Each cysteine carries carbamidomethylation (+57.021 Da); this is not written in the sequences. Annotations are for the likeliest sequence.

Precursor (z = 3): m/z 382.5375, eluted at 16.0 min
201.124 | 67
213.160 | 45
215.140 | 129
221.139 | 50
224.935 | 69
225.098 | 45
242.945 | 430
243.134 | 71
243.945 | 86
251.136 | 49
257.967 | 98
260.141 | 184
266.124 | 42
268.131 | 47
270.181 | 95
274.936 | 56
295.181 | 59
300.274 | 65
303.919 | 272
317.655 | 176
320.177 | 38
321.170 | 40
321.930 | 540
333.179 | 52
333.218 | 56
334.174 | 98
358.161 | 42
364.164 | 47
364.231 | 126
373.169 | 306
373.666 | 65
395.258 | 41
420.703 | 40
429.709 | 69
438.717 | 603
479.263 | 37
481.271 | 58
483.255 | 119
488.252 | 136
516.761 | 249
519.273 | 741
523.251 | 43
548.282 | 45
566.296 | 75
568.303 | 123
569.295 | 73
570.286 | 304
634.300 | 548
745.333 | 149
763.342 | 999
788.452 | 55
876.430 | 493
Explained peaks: 295.181 y(2) +NR(+6); 519.273 y(4) +HS; 260.141 y(4)²⁺; 634.300 y(5) +D; 317.655 y(5)²⁺; 763.342 y(6) +E; 876.430 y(7) +I; 438.717 y(7)²⁺; 488.252 y(8)²⁺ +V; 516.761 y(9)²⁺ +G; 270.181 b(3) +LGV; 251.136 y(4)-H2O²⁺; 745.333 y(6)-H2O; 373.169 y(6)-H2O²⁺; 373.666 y(6)-NH3²⁺; 429.709 y(7)-H2O²⁺; 213.160 int. VI; 215.140 int. IE-CO; 225.098 int. HS; 243.134 int. IE; 358.161 int. IED
Putative peptide: LGVIEDHSNR(+6)
Posterior probability: 99%
Modifications: a heavy SILAC label on R10 | Molecular formula: C41[13C]6H78N16O17 | Intensity explained: 61% | Measured neutral mass: 1144.591 Da

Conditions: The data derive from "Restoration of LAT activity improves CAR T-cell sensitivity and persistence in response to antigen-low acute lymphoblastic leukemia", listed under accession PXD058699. Species sampled: Homo sapiens. Sample conditions: strain: Jurkat (CD22BBz CAR clone) co-incubated with NALM6; material: cells; time: 15 min co-incubation; extract: phosphopeptides (TiO2 and Fe-NTA enrichment); fraction: high pH fraction 5. Digestion enzyme: trypsin. Instrument = Q Exactive HF-X; fragmentation = HCD.